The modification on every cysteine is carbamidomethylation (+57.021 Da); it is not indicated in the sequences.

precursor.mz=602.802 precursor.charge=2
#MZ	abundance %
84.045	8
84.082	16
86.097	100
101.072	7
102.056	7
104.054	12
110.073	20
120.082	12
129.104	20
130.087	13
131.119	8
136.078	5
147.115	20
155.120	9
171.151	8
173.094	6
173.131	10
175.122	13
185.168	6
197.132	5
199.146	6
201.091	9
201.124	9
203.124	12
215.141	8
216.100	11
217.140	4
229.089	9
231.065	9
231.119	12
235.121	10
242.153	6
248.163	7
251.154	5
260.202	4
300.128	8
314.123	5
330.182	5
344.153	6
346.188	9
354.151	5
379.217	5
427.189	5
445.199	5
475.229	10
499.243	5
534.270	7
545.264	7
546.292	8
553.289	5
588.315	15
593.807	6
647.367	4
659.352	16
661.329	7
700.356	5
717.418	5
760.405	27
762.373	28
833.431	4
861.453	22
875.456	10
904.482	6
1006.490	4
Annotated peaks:
175.122 y1 +R
346.188 y3 +GN
475.229 y4 +E
588.315 y5 +L
659.352 y6 +A
330.182 y6(2+)
760.405 y7 +T
861.453 y8 +T
231.065 b2 +DD
344.153 b3 +L
445.199 b4 +T
427.189 b4-H2O
84.045 immonium E-H2O
86.097 immonium L/I
102.056 immonium E
Sequence: DDLTTALEGNR
Certainty: 99%
Lower-ranked matches: -
Modifications: none | Formula: C48H81N15O21 | Calculated mass: 1203.5731 Da | Share of listed intensity explained: 38% | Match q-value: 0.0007 | Protein: Branched-chain-amino-acid aminotransferase, cytosolic (BCAT1, P54687) | Location: 314-324 | Stretches of unproven order: G9-N10

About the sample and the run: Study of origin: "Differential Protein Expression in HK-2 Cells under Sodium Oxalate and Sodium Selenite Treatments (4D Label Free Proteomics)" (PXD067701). Origin (species): Homo sapiens. Human proximal tubular HK-2 cells were exposed to sodium oxalate (with sodium selenite also studied) to investigate oxalate-induced injury and ferroptosis by label-free proteomics. These runs hold untreated HK-2 cells and sodium oxalate-treated cells, three replicates each. Conditions of this sample: strain: HK-2; material: cells; treatment: sodium oxalate. Proteolytic enzyme: trypsin. These are HCD spectra acquired on Q Exactive.